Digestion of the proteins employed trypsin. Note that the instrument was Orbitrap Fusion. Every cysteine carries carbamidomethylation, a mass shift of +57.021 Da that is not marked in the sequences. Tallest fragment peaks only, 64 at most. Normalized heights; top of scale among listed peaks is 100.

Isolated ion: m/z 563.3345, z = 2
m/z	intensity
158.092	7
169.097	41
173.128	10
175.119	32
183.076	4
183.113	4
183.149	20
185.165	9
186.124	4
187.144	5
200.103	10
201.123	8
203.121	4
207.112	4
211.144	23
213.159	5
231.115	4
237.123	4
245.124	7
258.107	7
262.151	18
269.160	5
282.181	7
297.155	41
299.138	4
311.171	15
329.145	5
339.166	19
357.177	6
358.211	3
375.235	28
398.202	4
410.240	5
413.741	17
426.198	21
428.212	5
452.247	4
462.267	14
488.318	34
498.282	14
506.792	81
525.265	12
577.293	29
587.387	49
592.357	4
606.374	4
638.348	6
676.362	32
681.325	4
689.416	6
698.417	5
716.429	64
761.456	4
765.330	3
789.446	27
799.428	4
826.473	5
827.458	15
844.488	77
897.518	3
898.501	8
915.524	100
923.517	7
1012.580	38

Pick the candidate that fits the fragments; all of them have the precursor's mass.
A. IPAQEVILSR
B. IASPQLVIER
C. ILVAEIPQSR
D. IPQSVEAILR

A.

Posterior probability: 99%
Annotated peaks: 175.12 [y1 +R]; 262.15 [y2 +S]; 375.24 [y3 +L]; 488.32 [y4 +I]; 587.39 [y5 +V]; 716.43 [y6 +E]; 844.49 [y7 +Q]; 915.52 [y8 +A]; 1012.58 [y9 +P]; 506.79 [y9²⁺]; 211.14 [b2 +IP]; 282.18 [b3 +A]; 410.24 [b4 +Q]; 638.35 [b6 +EV]; 158.09 [y1-NH3]; 245.12 [y2-NH3]; 358.21 [y3-NH3]; 698.42 [y6-H2O]; 826.47 [y7-H2O]; 827.46 [y7-NH3]; 413.74 [y7-H2O²⁺]; 897.52 [y8-H2O]; 898.50 [y8-NH3]; 498.28 [y9-NH3²⁺]; 183.15 [a2]; 169.10 [int. PA]; 173.13 [int. LS-CO]; 183.11 [int. LS-H2O]; 185.17 [int. VI-CO]; 200.10 [int. AQ]; 201.12 [int. LS]; 213.16 [int. VI]; 258.11 [int. QE]; 297.16 [int. PAQ]; 329.15 [int. AQE]; 339.17 [int. QEV-H2O]; 357.18 [int. QEV]; 426.20 [int. PAQE]; 428.21 [int. AQEV]; 525.27 [int. PAQEV]